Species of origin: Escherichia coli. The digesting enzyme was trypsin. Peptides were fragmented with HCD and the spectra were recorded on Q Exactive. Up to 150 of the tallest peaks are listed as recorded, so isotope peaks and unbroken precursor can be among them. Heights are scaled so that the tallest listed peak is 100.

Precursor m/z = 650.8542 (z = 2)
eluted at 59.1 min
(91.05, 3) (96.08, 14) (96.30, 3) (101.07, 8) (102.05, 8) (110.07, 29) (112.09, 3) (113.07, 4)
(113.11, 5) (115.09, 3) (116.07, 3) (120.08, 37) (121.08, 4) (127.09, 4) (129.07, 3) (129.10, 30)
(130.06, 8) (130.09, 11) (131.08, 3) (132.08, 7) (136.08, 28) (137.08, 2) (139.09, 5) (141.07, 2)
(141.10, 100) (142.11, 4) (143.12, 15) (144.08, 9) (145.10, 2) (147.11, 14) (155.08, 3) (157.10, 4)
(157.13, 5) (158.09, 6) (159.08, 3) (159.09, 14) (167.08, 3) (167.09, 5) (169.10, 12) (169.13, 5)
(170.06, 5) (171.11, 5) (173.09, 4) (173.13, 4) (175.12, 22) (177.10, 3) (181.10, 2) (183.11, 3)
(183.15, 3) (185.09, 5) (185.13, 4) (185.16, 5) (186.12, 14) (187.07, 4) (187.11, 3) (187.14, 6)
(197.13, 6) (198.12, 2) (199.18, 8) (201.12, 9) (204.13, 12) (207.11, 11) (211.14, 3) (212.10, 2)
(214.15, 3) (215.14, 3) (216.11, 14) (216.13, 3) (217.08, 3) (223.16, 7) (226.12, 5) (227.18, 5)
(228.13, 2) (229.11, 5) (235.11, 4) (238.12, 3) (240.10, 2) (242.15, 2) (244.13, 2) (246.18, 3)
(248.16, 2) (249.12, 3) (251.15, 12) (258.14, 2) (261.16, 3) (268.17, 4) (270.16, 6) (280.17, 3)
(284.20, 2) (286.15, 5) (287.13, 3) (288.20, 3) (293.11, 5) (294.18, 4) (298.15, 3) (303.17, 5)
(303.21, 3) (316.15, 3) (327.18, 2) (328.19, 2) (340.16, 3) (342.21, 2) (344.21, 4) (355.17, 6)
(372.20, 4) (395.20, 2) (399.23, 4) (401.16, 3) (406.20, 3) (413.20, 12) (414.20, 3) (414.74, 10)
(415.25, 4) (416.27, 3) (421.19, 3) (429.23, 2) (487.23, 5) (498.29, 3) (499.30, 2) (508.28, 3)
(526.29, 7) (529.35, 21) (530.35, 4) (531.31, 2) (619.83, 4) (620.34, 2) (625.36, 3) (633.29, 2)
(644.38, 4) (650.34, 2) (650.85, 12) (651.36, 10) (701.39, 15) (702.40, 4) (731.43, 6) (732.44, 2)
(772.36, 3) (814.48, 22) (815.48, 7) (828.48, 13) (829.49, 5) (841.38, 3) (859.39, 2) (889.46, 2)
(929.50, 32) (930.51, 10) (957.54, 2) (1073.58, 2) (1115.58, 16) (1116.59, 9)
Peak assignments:
y1	175.12
y3	303.17
y4	416.27
y5	529.35
y7	701.39
y8	814.48
y9	929.50
y10	1115.58
b1	186.12
b2	372.20
b3	487.23
b6	772.36
y1-17	158.09
y4-17	399.23
b2-17	355.17
a2	344.21
precursor^2+	650.85
internal IGA	242.15
internal IIG	284.20
internal DLGD	401.16
immonium R-17	112.09
immonium W	159.09
y5 isotope	530.35
y7 isotope	702.40
y8 isotope	815.48
y9 isotope	930.51
y10 isotope	1116.59
Peptide: (cam)-KWDLGDIIGAR (0.75); K(cam)WDLGDIIGAR (0.15)
Same sequence; the site is what is uncertain.
Protein match: Lysine--tRNA ligase, heat inducible (lysU, P0A8N6) | Position in protein: 115-125 | Organism: Escherichia coli | Measured neutral mass: 1299.694 Da